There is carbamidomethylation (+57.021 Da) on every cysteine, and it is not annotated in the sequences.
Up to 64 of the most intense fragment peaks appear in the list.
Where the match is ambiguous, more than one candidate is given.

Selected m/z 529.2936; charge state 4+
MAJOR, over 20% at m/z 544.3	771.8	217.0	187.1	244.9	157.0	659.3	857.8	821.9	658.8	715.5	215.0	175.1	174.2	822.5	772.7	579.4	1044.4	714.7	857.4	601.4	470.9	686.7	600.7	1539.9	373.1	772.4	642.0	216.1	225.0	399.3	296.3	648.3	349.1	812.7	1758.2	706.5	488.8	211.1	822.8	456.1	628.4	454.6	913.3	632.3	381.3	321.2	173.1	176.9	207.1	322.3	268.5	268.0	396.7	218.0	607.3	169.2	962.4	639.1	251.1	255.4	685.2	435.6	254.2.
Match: GVDEATIIDILTKRTNAQR [confident]
Mods: none
Chemical formula: C89H156N28O31
Calculated monoisotopic mass: 2113.1491 Da
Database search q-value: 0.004
Organism: Mus musculus
Annotated peaks:
544.3  y9++
771.8  y13++
244.9  y4++
157.0  b2
857.8  y15++
821.9  y14++
658.8  y11++
175.1  y1
714.7  y12++
600.7  y10++
962.4  b18-NH3++
685.2  b13++
254.2  b3-H2O

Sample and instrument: The sample analysed here came from Mus musculus. Peptides were generated by digestion with trypsin. Low-resolution MS/MS; allow 0.5 m/z on fragment masses.